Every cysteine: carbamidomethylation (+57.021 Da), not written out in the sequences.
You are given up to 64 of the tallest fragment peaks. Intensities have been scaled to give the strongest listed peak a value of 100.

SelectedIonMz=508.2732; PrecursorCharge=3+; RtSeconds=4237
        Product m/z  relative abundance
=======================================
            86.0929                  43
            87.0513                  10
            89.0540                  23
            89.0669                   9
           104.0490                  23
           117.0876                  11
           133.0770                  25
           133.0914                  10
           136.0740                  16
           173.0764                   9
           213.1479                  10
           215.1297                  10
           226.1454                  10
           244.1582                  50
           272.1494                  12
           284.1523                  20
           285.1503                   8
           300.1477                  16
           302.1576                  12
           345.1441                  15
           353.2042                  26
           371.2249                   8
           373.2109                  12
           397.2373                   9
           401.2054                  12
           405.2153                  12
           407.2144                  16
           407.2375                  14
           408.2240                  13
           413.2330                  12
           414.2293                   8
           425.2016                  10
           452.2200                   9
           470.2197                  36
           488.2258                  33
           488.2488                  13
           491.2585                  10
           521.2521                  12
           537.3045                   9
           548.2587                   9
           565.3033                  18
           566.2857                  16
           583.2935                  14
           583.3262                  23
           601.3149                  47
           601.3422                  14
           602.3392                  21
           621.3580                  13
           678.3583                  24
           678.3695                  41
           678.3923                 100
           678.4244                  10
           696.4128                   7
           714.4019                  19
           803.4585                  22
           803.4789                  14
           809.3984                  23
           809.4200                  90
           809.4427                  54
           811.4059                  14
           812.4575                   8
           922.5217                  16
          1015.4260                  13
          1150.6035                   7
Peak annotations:
mz,ion
678.3923,y6+
809.4200,y7+
244.1582,y2+
601.3149,b6+
470.2197,b5-H2O+
488.2258,b5+
602.3392,y11-H2O++
284.1523,b3-H2O+
714.4019,b7+
922.5217,y8+
136.0740,Imm-Y
407.2375,y3+
583.2935,b6-H2O+
621.3580,y5+
302.1576,int. IMG
373.2109,b4+
405.2153,y7++
413.2330,int. LADI
401.2054,int. TLAD
491.2585,y4-NH3+
285.1503,b3-H2O+ 13C
696.4128,b7-H2O+
1150.6035,y10+
Possible sequences: {"STLADIIMGLTYPK": "99%"}
Molecular formula: C69H115N15O21S | Mass error: -8.9 ppm | Explained intensity: 46% | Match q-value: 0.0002 | Observed mass: 1521.798 Da

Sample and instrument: Sample conditions: organism: Helicobacter pylori. enzyme=trypsin.